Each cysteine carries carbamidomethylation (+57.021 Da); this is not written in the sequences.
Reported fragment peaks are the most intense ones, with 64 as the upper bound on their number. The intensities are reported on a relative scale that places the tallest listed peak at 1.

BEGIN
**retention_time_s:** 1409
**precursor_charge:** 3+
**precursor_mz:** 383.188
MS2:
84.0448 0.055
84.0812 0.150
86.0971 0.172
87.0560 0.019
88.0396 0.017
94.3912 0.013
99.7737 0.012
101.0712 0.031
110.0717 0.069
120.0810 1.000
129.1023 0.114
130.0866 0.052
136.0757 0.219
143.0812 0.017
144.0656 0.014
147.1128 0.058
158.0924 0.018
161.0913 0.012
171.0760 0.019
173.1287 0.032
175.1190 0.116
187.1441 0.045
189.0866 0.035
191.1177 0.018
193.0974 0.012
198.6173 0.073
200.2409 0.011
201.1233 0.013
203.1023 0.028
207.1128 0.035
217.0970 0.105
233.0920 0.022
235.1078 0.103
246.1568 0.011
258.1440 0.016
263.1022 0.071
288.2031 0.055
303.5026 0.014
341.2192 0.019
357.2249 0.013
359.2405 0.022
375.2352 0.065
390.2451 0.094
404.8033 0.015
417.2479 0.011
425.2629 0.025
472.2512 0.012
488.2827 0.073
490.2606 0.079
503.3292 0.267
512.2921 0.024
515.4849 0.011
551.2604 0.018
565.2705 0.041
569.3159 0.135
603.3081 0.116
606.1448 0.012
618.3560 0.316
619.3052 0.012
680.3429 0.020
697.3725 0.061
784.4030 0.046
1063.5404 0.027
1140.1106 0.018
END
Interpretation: FDTSQGSHLR
Match confidence: 99%
PTMs: none
Formula: C48H74N16O17
Monoisotopic mass: 1146.5418 Da
Share of listed intensity explained: 47%
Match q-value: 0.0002
Taxon: Schistosoma mansoni
Precursor neutral mass: 1146.542 Da
Order not shown by the fragments: F1-D2
Explained peaks: 84.0448 -> imm(Q-NH3) | 86.0971 -> imm(L/I) | 88.0396 -> imm(D) | 101.0712 -> imm(Q) | 110.0717 -> imm(H) | 120.0810 -> imm(F) | 158.0924 -> y1-NH3+ | 161.0913 -> internal TS-CO | 171.0760 -> internal TS-H2O | 175.1190 -> y1+ | 189.0866 -> internal TS | 235.1078 -> a2+ | 263.1022 -> b2+ | 288.2031 -> y2+ | 425.2629 -> y3+ | 512.2921 -> y4+ | 569.3159 -> y5+ | 680.3429 -> y6-NH3+ | 697.3725 -> y6+ | 784.4030 -> y7+

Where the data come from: Biological source: Schistosoma mansoni. Recorded for this sample: material: esophageal fragment; time: adult, 45 days after mouse infection. Digestion protease: trypsin.